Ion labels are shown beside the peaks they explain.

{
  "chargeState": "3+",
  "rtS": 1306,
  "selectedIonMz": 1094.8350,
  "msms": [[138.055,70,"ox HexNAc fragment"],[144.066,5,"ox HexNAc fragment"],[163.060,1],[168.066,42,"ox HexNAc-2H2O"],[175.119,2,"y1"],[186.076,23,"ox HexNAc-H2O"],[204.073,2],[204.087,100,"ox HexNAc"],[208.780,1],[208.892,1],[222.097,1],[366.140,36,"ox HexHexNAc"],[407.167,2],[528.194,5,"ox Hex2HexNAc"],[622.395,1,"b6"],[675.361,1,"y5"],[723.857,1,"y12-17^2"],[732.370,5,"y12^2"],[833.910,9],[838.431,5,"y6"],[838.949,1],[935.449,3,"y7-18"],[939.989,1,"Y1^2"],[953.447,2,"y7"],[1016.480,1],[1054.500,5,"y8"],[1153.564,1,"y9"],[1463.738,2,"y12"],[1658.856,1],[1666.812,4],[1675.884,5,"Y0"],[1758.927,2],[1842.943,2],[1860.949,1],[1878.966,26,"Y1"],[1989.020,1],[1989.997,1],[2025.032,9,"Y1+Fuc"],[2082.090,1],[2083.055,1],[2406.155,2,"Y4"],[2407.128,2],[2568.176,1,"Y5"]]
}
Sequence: VLPVN(HexNAc4Hex4Fuc1)VTDYC(cam)QLVR
Conf.: 90%
PTMs: an N-glycan of composition HexNAc4Hex4Fuc1 on N5 and carbamidomethylation on C10; Intensity explained: 91%; Bonds covered: 7 of 13; Source protein: Fibrillin-1 (FBN1, P35555); Organism: Homo sapiens

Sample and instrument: The analysed material came from Homo sapiens. Purified proteins reduced (TCEP/urea), alkylated with iodoacetamide, trypsin digested, ZipTip C18 desalted; nano-LC on EasySpray PepMap C18, 30 min gradient, Q Exactive positive mode, top-10 HCD DDA. Recorded for this sample: strain: HEK293T; material: recombinant protein purified from conditioned medium; genotype: wild type; protein: FBN1 N-terminal fragment. Protease for the digest: trypsin. The instrument in this experiment was Q Exactive; ions were fragmented by HCD.